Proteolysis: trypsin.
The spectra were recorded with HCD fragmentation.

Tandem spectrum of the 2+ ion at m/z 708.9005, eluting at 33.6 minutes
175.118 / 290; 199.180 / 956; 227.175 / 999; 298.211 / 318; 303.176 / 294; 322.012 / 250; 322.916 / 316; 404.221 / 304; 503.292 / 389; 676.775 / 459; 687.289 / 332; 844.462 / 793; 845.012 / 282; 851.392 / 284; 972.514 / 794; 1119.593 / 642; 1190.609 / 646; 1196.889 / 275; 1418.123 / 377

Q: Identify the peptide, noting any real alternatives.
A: LLAFQNNIVTQR
Certainty: 0.99
Alternative assignments: none

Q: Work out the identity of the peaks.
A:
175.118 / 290 y1+; 199.180 / 956 a2+; 227.175 / 999 b2+; 298.211 / 318 b3+; 303.176 / 294 y2+; 322.012 / 250 ?; 322.916 / 316 ?; 404.221 / 304 y3+; 503.292 / 389 y4+; 676.775 / 459 ?; 687.289 / 332 ?; 844.462 / 793 y7+; 845.012 / 282 ?; 851.392 / 284 ?; 972.514 / 794 y8+; 1119.593 / 642 y9+; 1190.609 / 646 y10+; 1196.889 / 275 ?; 1418.123 / 377 ?

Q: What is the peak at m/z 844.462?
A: Assignment for m/z 844.462: y7+, i.e. the last 7 residues (NNIVTQR), charge 1+.

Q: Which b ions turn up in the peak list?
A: b2 and b3.